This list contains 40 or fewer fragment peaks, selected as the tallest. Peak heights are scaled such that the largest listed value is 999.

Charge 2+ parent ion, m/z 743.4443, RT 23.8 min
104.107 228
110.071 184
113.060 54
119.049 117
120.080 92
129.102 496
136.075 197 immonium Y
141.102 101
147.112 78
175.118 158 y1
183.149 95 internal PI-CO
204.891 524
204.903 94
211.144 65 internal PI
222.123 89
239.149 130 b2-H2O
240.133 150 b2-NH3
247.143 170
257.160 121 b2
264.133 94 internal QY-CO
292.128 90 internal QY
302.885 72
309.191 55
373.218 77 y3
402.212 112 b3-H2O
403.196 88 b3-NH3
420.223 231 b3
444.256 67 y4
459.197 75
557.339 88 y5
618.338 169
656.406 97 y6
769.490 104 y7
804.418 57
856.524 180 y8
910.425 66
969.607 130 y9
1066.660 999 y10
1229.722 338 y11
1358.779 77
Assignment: KQYPISLVLAPTR
P(correct): 0.99
Mods: none; Precursor mass error: +1.7 ppm; Explained intensity: 56%; Cleavages seen: 10 of 12; Precursor neutral mass: 1484.874 Da; Order not fixed by the main ion series: K1-Q2, P11-T12

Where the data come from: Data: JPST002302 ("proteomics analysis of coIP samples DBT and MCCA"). Sample species: Mus musculus. Recorded for this sample: treatment: anti-MCCA antibody pull-down. The proteins had been digested by trypsin. MS instrument: Q Exactive | fragmentation: HCD.